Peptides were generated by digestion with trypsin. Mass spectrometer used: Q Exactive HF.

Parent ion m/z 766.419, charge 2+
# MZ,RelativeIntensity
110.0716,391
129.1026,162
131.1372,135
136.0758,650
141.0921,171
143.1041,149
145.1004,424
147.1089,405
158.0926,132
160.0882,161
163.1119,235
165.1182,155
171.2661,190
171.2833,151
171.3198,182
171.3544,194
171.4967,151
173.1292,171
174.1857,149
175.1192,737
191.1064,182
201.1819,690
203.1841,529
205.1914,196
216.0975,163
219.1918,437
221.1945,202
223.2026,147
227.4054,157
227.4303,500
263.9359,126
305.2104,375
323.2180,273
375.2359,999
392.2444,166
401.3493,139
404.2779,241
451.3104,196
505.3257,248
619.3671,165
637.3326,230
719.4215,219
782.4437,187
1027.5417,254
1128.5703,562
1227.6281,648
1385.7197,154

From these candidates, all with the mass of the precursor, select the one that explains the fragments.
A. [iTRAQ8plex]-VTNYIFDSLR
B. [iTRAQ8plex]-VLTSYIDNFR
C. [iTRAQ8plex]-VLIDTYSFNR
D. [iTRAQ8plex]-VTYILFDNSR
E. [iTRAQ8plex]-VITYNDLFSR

Candidate A. For the b and y ions, the match counts are 8 for A, 3 for B, 3 for C, 4 for D and 4 for E.

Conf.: near certain, 99%
Ion assignments: imm Y (136.0758); y_1-17 (158.0926); y_1 (175.1192); cleaved tag (305.2104); y_3 (375.2359); b_1 (404.2779); b_2 (505.3257); b_3 (619.3671); y_5 (637.3326); b_4 (782.4437); y_9 (1128.5703); b_8-17 (1227.6281)